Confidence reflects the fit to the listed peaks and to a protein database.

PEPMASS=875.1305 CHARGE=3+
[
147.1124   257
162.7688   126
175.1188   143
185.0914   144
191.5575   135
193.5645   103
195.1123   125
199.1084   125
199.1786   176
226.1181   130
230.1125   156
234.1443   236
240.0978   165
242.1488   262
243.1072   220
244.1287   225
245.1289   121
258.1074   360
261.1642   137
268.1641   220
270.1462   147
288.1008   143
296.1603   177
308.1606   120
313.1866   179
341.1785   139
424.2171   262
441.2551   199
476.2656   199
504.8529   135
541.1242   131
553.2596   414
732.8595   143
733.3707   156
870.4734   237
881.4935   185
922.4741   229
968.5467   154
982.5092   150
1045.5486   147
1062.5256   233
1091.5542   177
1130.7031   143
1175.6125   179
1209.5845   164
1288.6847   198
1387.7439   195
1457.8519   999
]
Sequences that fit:
1. (pyro)-QALQELTQNQVVLLDTLEQEISK (almost certain)
Chemical formula: C114H191N29O41
Calculated monoisotopic mass: 2622.3752 Da
Explained intensity: 29%
Bonds covered: 10 of 22
Source protein: Biogenesis of lysosome-related organelles complex 1 subunit 6 (Bloc1s6, G3HMD4)
Location: 69-91
Measured neutral mass: 2622.370 Da
Residues whose order the peaks leave open: Q1-L3, L6-V12, D15-L17, E18-Q19, E20-I21
Peak assignments: 147.11 y1+; 234.14 y2+; 268.16 a3+; 296.16 b3+; 313.19 internal-ALQ; 424.22 b4+; 476.27 y4+; 553.26 b5+; 733.37 y6+; 1062.53 y9+; 1175.61 y10+; 1288.68 y11+

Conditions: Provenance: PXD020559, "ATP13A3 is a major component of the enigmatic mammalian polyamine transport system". Sampled organism(s): Cricetulus griseus. Recorded for this sample: strain: CHO cells; material: cells; extract: membrane fraction. Digestion: trypsin. MS/MS acquired on Q Exactive HF. The peak lists were processed by MaxQuant, which moves fragments of known charge to their 1+ m/z.